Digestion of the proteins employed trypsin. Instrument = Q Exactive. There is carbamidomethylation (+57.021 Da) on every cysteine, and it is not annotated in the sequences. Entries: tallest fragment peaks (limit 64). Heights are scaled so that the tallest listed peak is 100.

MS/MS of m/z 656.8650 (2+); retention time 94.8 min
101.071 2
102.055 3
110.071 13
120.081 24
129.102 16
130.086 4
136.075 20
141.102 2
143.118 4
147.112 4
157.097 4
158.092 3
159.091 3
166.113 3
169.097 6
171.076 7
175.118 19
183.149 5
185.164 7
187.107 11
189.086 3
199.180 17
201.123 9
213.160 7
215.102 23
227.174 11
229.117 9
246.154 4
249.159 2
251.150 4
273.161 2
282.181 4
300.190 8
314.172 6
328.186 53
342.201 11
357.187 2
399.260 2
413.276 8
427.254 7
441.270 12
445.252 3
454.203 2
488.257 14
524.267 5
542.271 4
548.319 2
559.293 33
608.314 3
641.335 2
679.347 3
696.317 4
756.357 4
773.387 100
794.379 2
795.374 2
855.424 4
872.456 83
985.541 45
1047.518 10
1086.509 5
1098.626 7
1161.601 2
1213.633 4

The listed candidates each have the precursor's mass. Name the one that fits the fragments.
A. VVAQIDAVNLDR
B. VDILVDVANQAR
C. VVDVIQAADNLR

B

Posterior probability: 0.99
Assignments: imm Q = 101.071 | y1-NH3 = 158.092 | y1 = 175.118 | internal-LV-CO = 185.164 | a2 = 187.107 | internal-IL-CO = 199.180 | internal-DI-CO = 201.123 | internal-LV = 213.160 | b2 = 215.102 | internal-IL = 227.174 | internal-DI = 229.117 | y2 = 246.154 | a3 = 300.190 | internal-VDV = 314.172 | b3 = 328.186 | internal-DIL = 342.201 | y3-NH3 = 357.187 | a4 = 413.276 | internal-LVDV = 427.254 | b4 = 441.270 | y4 = 488.257 | y5-NH3 = 542.271 | y5 = 559.293 | y6-NH3 = 641.335 | y7-NH3 = 756.357 | y7 = 773.387 | y8-NH3 = 855.424 | y8 = 872.456 | y9 = 985.541 | y10 = 1098.626